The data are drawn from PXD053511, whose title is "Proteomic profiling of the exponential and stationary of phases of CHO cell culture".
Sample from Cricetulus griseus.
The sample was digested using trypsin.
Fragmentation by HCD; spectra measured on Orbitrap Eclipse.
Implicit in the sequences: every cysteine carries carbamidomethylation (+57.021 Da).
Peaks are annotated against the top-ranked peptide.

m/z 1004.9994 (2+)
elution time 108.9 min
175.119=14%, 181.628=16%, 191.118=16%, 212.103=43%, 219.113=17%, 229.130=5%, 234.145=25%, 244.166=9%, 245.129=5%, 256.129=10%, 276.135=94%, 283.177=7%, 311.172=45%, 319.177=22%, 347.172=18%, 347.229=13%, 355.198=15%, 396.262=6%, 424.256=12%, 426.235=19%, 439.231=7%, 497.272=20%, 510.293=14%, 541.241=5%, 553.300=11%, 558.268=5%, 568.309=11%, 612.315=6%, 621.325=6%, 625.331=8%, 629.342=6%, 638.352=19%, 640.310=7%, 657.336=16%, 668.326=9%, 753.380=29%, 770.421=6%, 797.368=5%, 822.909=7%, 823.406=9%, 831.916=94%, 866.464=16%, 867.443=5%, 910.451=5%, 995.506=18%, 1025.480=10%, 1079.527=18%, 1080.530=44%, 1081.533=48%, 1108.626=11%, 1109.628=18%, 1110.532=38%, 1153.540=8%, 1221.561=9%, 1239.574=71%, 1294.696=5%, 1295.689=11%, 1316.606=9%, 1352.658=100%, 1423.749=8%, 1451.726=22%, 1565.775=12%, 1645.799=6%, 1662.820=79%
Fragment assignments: y2+ (234.145); y3+ (347.229); y4+ (510.293); y5+ (638.352); y6+ (753.380); y7+ (866.464); y8+ (995.506); y9+ (1110.532); y10+ (1239.574); y11+ (1352.658); y12+ (1451.726); y13+ (1565.775); y14+ (1662.820); y14++ (831.916); b2+ (219.113); b3+ (276.135); b4+ (347.172); b6+ (558.268); b7+ (657.336); b8+ (770.421); y5-NH3+ (621.325); y10-H2O+ (1221.561); y11-NH3++ (668.326); y14-NH3+ (1645.799); y14-H2O++ (822.909); y14-NH3++ (823.406); b6-NH3+ (541.241); b7-NH3+ (640.310); a2+ (191.118); a4+ (319.177); a7+ (629.342); int(PN) (212.103); int(PNV) (311.172); int(PNVL) (424.256); int(PNVLE) (553.300)
Peptide matches:
1. AFGAPNVLEDEIDQYLSK | 99%
Modified residues: none | Chemical formula: C90H137N21O31 | Precursor mass error: +2.6 ppm | Backbone bonds with an ion: 15 of 17 | Observed mass: 2007.984 Da | Order taken from the database: A1-F2, S17-K18